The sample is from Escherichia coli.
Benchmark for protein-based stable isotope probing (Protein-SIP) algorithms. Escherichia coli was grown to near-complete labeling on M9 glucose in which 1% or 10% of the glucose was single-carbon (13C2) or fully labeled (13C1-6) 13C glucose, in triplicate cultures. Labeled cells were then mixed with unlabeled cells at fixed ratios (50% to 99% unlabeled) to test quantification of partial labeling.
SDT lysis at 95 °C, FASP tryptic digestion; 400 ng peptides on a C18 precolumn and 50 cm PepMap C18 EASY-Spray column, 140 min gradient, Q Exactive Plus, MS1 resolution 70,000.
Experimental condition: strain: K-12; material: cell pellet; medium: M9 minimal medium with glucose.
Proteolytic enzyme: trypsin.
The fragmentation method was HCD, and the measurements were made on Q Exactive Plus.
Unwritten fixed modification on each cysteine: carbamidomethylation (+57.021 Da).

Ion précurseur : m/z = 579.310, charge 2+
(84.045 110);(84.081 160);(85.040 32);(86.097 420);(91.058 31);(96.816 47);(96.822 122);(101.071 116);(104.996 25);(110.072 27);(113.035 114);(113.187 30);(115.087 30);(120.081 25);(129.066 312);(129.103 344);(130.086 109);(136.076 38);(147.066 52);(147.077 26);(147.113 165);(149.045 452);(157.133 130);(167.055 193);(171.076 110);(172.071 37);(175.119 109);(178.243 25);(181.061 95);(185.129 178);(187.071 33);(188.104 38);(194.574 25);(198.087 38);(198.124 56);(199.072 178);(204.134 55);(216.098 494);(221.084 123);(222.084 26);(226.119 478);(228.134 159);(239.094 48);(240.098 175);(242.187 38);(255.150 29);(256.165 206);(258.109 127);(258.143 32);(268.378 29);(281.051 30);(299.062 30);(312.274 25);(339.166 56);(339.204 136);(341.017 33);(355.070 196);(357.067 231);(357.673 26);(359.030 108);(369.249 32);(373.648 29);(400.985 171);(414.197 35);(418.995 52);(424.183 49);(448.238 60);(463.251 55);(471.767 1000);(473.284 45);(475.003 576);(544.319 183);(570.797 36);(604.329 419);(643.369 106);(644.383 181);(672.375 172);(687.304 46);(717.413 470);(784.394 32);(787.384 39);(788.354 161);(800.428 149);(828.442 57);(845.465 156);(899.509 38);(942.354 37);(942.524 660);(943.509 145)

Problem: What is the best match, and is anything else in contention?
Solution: TNPQLGVATEK (firm)

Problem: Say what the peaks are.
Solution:
84.045 → imm(E-H2O)
84.081 → imm(K-NH3)
86.097 → imm(L/I)
101.071 → imm(Q)
129.103 → y1-H2O
130.086 → y1-NH3
147.113 → y1
188.104 → a2
198.087 → b2-H2O
199.072 → b2-NH3
216.098 → b2
228.134 → int. GVA
258.143 → y2-H2O
339.204 → int. PQL
424.183 → b4-NH3
448.238 → y4
463.251 → y9-NH3++
471.767 → y9++
570.797 → p-NH3++
604.329 → y6
717.413 → y7
828.442 → y8-NH3
845.465 → y8
942.524 → y9

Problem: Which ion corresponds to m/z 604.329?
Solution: It is y6 at m/z 604.329: the last 6 residues (GVATEK), charge 1+.

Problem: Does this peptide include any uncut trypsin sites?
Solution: None present.